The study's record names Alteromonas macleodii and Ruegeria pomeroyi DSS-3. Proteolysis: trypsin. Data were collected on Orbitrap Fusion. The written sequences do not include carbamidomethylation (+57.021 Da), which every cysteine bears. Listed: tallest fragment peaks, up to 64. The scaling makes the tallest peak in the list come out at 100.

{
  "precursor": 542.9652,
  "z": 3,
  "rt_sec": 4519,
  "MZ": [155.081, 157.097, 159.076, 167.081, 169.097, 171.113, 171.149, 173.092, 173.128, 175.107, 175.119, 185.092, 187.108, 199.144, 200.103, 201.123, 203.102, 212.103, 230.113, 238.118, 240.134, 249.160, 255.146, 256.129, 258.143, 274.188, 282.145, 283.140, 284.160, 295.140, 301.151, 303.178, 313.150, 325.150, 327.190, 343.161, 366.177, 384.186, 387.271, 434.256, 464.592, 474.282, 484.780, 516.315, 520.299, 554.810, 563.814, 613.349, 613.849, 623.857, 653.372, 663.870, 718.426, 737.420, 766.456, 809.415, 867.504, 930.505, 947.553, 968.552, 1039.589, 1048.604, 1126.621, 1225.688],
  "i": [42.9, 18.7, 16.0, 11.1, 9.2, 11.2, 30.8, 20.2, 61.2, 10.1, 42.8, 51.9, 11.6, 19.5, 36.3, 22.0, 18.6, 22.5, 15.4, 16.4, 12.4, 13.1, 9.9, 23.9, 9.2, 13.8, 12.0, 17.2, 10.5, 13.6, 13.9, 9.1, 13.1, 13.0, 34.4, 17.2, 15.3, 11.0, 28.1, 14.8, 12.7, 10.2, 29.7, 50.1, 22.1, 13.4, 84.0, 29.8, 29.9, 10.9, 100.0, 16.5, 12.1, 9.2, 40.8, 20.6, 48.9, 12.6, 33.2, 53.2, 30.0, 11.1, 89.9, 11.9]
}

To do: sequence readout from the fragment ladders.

Neutral mass 1625.874 Da (precursor m/z 542.9652, 3+).

We read the y series from the C-terminus, starting from water plus a proton (19.018):
y1 175.119: +156.101 = R
y2 274.188: +99.069 = V
y3 387.271: +113.083 = L/I
y4 516.315: +129.044 = E
y5 653.372: +137.057 = H
y6 766.456: +113.084 = L/I
y7 867.504: +101.048 = T
y8 968.552: +101.048 = T
y9 1039.589: +71.037 = A
y10 1126.621: +87.032 = S
y11 1225.688: +99.067 = V
Gap between the last y ion and the whole peptide (MH+): 401.19 = an unassigned stretch

Stepping through the b ions from the N-terminus, beginning from a proton (1.007):
b ion 200.103: +199.096 = maybe A + Q; order not shown
b ion 301.151: +101.048 = T

From b 301.151, y 1225.688 and the neutral mass: 101.05 = T

From these steps alone: [199.096 Da]TTVSATTLHELVR. Any L could be I.

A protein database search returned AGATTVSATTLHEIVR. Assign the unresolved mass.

Gap 199.096 -> AGA (199.096)
Whole peptide: calculated 1625.874 Da, measured 1625.874.

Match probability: 0.99
Labelled peaks: [(155.081, "AT-H2O internal"), (159.076, "SA internal"), (169.097, "VS-H2O internal"), (173.092, "AT internal"), (173.128, "TV-CO internal"), (175.107, "TT-CO internal"), (175.119, "y1"), (185.092, "TT-H2O internal"), (187.108, "VS internal"), (200.103, "b3"), (201.123, "TV internal"), (203.102, "TT internal"), (212.103, "GAT-H2O internal"), (230.113, "GAT internal"), (240.134, "VSA-H2O internal"), (258.143, "VSA internal"), (274.188, "y2"), (283.140, "b4-H2O"), (301.151, "b4"), (327.190, "y5²⁺"), (384.186, "b5-H2O"), (387.271, "y3"), (434.256, "y7²⁺"), (484.780, "y8²⁺"), (516.315, "y4"), (520.299, "y9²⁺"), (554.810, "y10-H2O²⁺"), (563.814, "y10²⁺"), (613.349, "y11²⁺"), (613.849, "y11²⁺ isotope"), (653.372, "y5"), (663.870, "y12²⁺"), (766.456, "y6"), (867.504, "y7"), (968.552, "y8"), (1039.589, "y9"), (1126.621, "y10"), (1225.688, "y11")]